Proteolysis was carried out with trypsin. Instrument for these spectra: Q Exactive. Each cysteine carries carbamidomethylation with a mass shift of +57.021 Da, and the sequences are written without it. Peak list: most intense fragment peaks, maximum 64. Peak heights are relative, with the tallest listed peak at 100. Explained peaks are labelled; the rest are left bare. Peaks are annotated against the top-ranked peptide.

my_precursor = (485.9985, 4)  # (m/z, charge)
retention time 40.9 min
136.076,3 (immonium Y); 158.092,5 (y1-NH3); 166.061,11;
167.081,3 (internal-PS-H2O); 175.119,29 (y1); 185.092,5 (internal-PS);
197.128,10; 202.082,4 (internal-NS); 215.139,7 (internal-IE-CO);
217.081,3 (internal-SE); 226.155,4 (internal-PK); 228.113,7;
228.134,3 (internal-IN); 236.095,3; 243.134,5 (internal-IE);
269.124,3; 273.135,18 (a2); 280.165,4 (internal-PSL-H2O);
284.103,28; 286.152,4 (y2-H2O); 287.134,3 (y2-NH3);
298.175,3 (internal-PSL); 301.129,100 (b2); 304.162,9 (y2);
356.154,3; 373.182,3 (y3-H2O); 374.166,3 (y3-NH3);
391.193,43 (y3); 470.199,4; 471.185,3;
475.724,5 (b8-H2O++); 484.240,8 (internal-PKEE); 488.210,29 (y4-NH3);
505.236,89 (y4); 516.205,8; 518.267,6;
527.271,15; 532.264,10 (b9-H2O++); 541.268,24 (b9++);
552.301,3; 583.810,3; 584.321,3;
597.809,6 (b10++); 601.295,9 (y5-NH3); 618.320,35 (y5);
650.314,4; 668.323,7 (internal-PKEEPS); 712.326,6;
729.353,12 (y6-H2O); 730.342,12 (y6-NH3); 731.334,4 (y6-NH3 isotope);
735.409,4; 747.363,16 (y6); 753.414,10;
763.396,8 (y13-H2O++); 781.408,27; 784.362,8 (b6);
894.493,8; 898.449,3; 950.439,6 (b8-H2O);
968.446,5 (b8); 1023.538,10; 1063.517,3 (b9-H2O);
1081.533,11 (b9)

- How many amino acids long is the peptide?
  Peptide length = 16 residues.

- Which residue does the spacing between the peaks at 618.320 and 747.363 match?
  The peaks are 129.043 apart, matching glutamate (E) with residue mass 129.043.

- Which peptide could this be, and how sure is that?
  YHPKEEPSLIEINSER
Confidence: 99%

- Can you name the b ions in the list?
  b2, b6, b8, b9 and b10.

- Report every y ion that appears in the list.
  y1, y2, y3, y4, y5 and y6.

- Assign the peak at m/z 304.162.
  That peak, m/z 304.162, is y2: the last 2 residues (ER), charge 1+.